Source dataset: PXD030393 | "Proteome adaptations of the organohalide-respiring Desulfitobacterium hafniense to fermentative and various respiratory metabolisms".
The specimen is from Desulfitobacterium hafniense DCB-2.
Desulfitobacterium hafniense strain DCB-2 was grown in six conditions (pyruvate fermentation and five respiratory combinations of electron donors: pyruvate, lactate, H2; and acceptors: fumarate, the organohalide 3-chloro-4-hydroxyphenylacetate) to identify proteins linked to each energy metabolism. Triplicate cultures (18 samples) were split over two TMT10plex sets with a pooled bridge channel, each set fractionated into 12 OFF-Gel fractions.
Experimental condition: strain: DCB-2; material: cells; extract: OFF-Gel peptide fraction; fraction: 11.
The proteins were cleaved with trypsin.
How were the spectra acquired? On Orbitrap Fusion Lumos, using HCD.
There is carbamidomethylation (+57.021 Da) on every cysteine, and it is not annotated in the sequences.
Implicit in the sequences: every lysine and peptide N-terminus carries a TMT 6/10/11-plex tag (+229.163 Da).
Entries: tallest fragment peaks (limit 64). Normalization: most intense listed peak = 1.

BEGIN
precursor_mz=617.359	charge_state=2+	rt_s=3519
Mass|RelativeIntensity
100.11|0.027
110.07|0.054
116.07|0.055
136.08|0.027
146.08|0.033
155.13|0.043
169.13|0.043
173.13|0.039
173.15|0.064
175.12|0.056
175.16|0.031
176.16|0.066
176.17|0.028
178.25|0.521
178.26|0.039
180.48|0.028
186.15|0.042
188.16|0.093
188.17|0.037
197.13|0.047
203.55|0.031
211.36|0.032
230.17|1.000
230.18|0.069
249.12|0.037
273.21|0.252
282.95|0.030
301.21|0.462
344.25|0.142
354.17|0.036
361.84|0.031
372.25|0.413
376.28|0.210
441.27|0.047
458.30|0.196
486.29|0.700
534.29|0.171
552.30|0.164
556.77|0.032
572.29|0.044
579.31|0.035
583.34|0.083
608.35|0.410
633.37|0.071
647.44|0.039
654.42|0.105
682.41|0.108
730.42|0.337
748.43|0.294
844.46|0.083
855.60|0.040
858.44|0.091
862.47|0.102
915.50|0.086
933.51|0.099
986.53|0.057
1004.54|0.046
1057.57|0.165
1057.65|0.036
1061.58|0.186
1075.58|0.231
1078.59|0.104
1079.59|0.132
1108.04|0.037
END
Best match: unassigned
Observed mass: 1232.703 Da